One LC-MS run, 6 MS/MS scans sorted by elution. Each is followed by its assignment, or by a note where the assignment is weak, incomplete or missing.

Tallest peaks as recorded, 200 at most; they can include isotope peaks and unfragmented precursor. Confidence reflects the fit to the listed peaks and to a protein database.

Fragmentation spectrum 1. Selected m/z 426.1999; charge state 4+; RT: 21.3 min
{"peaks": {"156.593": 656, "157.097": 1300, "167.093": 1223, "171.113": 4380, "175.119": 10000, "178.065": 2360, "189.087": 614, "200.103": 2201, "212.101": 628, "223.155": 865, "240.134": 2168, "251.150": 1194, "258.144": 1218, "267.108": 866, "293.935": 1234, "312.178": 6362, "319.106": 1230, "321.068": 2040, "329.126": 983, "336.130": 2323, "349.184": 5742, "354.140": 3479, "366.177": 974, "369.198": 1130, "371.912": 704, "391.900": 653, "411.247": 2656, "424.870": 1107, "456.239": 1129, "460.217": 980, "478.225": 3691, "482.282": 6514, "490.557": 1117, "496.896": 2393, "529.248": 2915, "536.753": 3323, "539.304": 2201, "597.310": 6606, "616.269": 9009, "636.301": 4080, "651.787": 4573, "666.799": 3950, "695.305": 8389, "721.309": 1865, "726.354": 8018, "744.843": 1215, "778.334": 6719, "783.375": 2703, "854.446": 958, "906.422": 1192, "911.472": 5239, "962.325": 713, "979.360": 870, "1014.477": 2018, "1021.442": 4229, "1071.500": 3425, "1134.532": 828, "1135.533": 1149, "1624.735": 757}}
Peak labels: y1 at 175.119 | y2 at 312.178 | y2++ at 156.593 | y3 at 411.247 | y4 at 482.282 | y5 at 597.310 | y6 at 726.354 | y7 at 911.472 | y7++ at 456.239 | y8 at 1071.500 | y9++ at 616.269 | y10++ at 651.787 | y11++ at 695.305 | b3 at 200.103 | internal GL at 171.113 | internal GLS-H2O at 240.134 | internal GLS at 258.144 | internal SAC(+57.02) at 319.106 | internal C(+57.02)C(+57.02) at 321.068
Assignment: AAGLSAC(+57.02)C(+57.02)K(+57.02)EDAVHR
Posterior probability: 70%
Other possibilities: other [30%]

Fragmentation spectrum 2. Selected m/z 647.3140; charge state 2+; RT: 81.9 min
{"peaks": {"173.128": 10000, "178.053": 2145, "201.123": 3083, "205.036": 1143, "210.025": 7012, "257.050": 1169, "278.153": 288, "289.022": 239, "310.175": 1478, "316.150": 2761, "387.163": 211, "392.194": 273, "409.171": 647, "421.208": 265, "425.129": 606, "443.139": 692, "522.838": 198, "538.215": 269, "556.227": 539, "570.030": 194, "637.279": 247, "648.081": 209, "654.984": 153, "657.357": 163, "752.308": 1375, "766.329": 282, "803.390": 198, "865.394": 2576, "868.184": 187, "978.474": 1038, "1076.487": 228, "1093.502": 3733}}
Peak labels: y2 at 310.175 | y5 at 637.279 | y6 at 752.308 | y7 at 865.394 | y8 at 978.474 | y9 at 1093.502 | b2 at 201.123 | b3 at 316.150 | y3-H2O at 421.208 | a2 at 173.128 | internal DD(-18.01)TE at 443.139
Assignment: SIDLLDD(-18.01)TEYK
Posterior probability: 35%
Other possibilities: SIDLLDDTE(-18.01)YK [30%]; SIDLLDDT(-18.01)EYK [10%]; SIDLLD(-18.01)DTEYK [10%]
Too few site-determining ions to place the modification firmly.

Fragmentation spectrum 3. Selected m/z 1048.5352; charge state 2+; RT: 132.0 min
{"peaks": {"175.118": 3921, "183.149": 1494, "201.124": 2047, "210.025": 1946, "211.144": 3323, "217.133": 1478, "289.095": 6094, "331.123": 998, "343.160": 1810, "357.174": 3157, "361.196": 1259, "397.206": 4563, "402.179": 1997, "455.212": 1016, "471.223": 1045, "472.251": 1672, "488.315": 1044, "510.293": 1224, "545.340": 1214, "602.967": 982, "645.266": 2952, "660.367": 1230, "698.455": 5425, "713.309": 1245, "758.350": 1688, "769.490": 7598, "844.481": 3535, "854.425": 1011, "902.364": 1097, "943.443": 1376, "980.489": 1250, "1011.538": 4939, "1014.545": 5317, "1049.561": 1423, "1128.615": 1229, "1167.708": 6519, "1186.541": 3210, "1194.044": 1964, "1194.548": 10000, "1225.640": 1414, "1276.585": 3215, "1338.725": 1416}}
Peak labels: y4 at 472.251 | y9 at 1011.538 | y11 at 1225.640 | y12 at 1338.725 | b2 at 289.095 | b3 at 402.179 | b5 at 645.266 | b6 at 758.350 | internal LQD at 357.174 | internal NLQD at 471.223
Assignment: (+43.01)-MNLQDLLVDPETIVHSTK
Posterior probability: 35%
Other possibilities: other [65%]

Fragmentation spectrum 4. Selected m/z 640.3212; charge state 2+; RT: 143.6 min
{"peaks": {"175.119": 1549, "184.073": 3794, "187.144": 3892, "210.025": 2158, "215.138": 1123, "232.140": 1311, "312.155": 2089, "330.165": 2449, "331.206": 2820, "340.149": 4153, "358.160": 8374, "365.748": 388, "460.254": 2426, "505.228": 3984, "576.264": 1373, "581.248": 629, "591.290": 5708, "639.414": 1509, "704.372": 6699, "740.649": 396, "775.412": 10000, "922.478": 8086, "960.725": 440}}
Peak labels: y1 at 175.119 | y2 at 232.140 | y3 at 331.206 | y4 at 460.254 | y5 at 591.290 | y6 at 704.372 | y7 at 775.412 | y8 at 922.478 | b3 at 358.160 | b4 at 505.228 | b5 at 576.264 | b3-H2O at 340.149 | a3 at 330.165
Assignment: (+27.99)-ESLFAIMEVGR
Posterior probability: 90%
Intensity explained: 78%
Source protein: Alpha-2-HS-glycoprotein 2 (ahsg2, A0A1S3R078)
Stretches of unproven order: E1-L3

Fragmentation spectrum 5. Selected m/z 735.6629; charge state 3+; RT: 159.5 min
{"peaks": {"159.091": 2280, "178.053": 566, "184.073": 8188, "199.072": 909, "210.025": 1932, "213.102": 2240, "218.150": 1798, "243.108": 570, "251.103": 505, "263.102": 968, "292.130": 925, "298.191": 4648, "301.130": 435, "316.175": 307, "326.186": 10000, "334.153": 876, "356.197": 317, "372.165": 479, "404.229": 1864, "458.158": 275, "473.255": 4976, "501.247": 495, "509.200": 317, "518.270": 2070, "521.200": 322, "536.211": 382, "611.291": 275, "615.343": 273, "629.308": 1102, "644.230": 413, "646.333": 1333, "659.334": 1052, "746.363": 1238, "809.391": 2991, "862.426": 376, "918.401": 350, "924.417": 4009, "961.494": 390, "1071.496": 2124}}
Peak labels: y2 at 218.150 | y3 at 404.229 | y4 at 518.270 | y5 at 646.333 | y6 at 809.391 | y7 at 924.417 | y8 at 1071.496 | b2 at 326.186 | b3 at 473.255 | b4 at 659.334 | b5 at 746.363 | b7 at 918.401 | y4-NH3 at 501.247 | y5-NH3 at 629.308 | a2 at 298.191 | internal QN at 243.108 | internal FD at 263.102 | internal YQ at 292.130 | internal NW at 301.130 | internal WF at 334.153 | internal NWA at 372.165 | internal DYQN at 521.200 | internal FWSD at 536.211 | immonium W at 159.091
Assignment: (+26.02)-LWFWSDGSEFDYQNWAK
Posterior probability: 90%
Intensity explained: 73%
Stretches of unproven order: L1-W2, D6-G7, S8-E9, A16-K17

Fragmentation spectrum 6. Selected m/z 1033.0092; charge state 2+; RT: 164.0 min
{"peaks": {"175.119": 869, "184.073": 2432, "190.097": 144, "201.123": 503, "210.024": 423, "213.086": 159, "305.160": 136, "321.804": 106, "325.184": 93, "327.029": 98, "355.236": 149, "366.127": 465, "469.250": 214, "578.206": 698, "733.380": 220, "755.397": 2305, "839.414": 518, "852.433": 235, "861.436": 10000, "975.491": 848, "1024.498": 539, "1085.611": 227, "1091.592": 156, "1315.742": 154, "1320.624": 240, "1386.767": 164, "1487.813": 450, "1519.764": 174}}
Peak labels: y1 at 175.119 | y3 at 469.250 | y8 at 1085.611 | y10 at 1315.742 | y11 at 1386.767 | y12 at 1487.813 | b3 at 366.127 | b5 at 578.206 | b12 at 1320.624 | y2-NH3 at 305.160 | precursor-NH3++ at 1024.498
Assignment: DLDPDTAMVLINYIFFR and a sodium ion in place of a proton (+21.982 Da), position not fixed by the fragments
Posterior probability: 90%
Source protein: Alpha-1-antitrypsin homolog (LOC106608112, A0A1S3SAE4)

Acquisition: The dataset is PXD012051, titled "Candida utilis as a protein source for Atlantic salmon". Organism(s): Salmo salar. Experimental condition: material: blood plasma. The proteins were cleaved with trypsin. Instrument used: Q Exactive.